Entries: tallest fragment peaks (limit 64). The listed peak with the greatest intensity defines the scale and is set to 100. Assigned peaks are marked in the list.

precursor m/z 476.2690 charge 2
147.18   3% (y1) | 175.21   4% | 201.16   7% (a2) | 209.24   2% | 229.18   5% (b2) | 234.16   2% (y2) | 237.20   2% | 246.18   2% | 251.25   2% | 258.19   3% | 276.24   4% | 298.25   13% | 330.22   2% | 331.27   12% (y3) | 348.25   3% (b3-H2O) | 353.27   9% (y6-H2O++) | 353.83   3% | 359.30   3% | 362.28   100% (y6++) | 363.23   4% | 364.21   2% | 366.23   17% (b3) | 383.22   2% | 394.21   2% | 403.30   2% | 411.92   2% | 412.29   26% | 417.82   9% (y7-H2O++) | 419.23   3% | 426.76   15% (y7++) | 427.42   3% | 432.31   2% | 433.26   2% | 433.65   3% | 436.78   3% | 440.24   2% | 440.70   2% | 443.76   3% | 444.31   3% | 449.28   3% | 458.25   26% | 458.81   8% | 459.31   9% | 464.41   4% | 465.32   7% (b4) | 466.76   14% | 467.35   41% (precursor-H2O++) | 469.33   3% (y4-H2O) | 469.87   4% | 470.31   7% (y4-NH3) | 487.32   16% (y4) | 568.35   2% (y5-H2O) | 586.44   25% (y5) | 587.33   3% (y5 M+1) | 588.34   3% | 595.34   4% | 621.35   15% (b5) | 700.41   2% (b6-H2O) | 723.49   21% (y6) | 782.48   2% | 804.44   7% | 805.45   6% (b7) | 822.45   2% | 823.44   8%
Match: VEHVRPSK
Certainty: 99%
PTMs: none | Chemical formula: C41H70N14O12 | Bond coverage: 7 of 7 | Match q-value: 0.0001 | Protein's organism: Prymnesium parvum

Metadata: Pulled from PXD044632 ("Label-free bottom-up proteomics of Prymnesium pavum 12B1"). Organism(s): Prymnesium parvum. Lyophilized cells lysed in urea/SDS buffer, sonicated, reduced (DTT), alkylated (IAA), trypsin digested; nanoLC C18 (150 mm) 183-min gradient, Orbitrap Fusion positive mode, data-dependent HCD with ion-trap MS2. Experimental condition: strain: 12B1; material: lyophilized cell pellet; extract: tryptic peptides (urea/SDS lysate). The digesting enzyme was trypsin. Mass spectrometer Orbitrap Fusion, fragmentation CID. Fragment m/z values are accurate only to about 0.5.